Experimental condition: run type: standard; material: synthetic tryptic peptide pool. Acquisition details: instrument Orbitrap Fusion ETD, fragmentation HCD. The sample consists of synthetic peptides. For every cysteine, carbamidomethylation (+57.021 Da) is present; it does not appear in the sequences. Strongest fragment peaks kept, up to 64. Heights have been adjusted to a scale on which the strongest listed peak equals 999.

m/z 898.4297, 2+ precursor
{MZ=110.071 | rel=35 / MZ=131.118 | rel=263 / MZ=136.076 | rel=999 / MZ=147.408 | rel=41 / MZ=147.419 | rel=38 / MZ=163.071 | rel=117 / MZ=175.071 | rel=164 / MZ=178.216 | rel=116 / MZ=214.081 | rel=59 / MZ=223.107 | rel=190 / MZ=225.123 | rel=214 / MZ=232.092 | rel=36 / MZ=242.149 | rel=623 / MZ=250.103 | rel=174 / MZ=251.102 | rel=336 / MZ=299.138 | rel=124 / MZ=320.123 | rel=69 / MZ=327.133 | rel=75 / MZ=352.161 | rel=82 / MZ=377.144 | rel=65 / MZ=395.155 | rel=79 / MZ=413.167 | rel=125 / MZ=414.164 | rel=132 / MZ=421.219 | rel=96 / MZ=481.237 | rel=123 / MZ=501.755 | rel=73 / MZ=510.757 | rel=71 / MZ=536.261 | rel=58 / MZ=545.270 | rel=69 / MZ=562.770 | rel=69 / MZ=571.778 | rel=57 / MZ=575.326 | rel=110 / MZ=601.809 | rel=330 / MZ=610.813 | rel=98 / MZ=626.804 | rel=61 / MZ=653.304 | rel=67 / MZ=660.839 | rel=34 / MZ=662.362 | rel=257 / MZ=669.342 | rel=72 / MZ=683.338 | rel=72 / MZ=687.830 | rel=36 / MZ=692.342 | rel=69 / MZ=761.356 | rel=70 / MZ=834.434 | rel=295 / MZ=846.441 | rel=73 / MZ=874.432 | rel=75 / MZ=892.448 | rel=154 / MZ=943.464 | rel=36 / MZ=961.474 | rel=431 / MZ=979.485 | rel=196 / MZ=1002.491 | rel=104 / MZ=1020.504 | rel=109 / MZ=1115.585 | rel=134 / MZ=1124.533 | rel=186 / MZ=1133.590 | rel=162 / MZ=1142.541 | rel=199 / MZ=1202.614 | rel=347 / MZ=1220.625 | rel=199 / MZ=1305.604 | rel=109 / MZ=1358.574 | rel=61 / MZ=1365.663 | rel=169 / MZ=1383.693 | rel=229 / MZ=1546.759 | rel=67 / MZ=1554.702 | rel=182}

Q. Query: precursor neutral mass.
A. Neutral mass = 2 × (m/z − 1.00728) = 1794.845 Da.

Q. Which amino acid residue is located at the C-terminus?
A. Glycine, symbol G.

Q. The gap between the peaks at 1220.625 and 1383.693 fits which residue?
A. Measured gap 163.068 versus residue mass 163.063: a match to tyrosine (Y).

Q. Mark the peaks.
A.
immonium H	110.071
immonium Y	136.076
y2	163.071
SS internal	175.071
SY-CO internal	223.107
b2-NH3	225.123
y3-H2O	232.092
b2	242.149
y3	250.103
SY internal	251.102
YY-CO internal	299.138
YY internal	327.133
y4-H2O	395.155
y4	413.167
SYY internal	414.164
PVHS internal	421.219
b10-H2O++	501.755
b10++	510.757
b5	575.326
b12-H2O++	601.809
b12++	610.813
b6	662.362
b13-H2O++	683.338
b13++	692.342
b8	846.441
b10-H2O	1002.491
b10	1020.504
b11-H2O	1115.585
b11	1133.590
b12-H2O	1202.614
b12	1220.625
y13	1358.574
b13-H2O	1365.663
b13	1383.693
b14	1546.759
y15	1554.702

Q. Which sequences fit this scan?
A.
* LQPVHSPSSSLSYYSSG (99%)